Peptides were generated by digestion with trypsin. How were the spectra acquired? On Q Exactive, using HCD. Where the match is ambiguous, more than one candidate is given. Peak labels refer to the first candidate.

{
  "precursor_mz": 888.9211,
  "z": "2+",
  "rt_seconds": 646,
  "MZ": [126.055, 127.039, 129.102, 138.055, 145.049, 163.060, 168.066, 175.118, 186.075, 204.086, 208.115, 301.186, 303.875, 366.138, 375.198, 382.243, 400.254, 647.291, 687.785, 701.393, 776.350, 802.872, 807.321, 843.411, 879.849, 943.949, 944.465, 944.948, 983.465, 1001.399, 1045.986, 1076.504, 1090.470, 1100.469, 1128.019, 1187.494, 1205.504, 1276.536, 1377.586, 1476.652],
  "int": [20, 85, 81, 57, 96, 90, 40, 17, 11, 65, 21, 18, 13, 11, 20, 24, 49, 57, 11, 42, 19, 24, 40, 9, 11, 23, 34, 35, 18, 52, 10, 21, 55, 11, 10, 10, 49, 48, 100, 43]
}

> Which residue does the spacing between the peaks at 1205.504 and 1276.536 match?
A residue mass of 71.037, that of alanine (A), matches the observed gap of 71.032.

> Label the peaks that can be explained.
y(1)	175.118
b(3)	301.186
y(3)	375.198
b(4)-H2O	382.243
b(4)	400.254
y(7)	776.350
y(15)++	802.872
y(10)	1090.470
y(11)-H2O	1187.494
y(11)	1205.504
y(12)	1276.536
y(13)	1377.586
y(14)	1476.652

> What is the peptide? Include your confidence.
{"ATKVTADGEQTGQDAER": "99%"}